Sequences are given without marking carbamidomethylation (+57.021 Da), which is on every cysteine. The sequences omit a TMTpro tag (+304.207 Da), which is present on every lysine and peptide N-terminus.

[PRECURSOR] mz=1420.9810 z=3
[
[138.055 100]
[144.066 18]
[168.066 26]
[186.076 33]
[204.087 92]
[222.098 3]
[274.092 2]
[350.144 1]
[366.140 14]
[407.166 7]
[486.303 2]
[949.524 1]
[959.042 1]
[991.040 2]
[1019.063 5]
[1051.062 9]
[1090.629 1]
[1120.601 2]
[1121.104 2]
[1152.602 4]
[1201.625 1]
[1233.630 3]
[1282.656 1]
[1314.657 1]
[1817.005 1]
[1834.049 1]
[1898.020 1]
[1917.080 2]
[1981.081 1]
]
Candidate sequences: {"M[+15.9949]IENGSLSFLPTLR plus an N-glycan near 2362 Da; its composition is open, taking the precursor as the M+1 isotope peak": 0.90}
Neutral mass: 4259.921 Da
Annotation: 486.303 -> y4; 1090.629 -> y10; 1152.602 -> b8; 1282.656 -> b9-17; 138.055 -> oxonium HexNAc fragment; 144.066 -> oxonium HexNAc fragment; 168.066 -> oxonium HexNAc-2H2O; 186.076 -> oxonium HexNAc-H2O; 204.087 -> oxonium HexNAc; 366.140 -> oxonium HexHexNAc; 949.524 -> Y0^2; 1051.062 -> Y1^2; 1233.630 -> Y3^2; 1314.657 -> Y4^2; 1898.020 -> Y0

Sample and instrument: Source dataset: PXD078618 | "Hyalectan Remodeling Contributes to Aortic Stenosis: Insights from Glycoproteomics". Sample source (organism): Homo sapiens. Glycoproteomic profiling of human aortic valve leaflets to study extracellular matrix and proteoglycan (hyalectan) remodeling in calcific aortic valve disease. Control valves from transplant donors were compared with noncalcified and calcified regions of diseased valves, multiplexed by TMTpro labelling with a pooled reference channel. Experimental condition: material: aortic valve leaflet; extract: guanidine HCl extract, glycopeptide enriched (HILIC-Z); multiplexed groups: control valve, noncalcified and calcified regions of diseased valve, pooled reference. Cleavage enzyme: trypsin. Instrument: Orbitrap Ascend, HCD.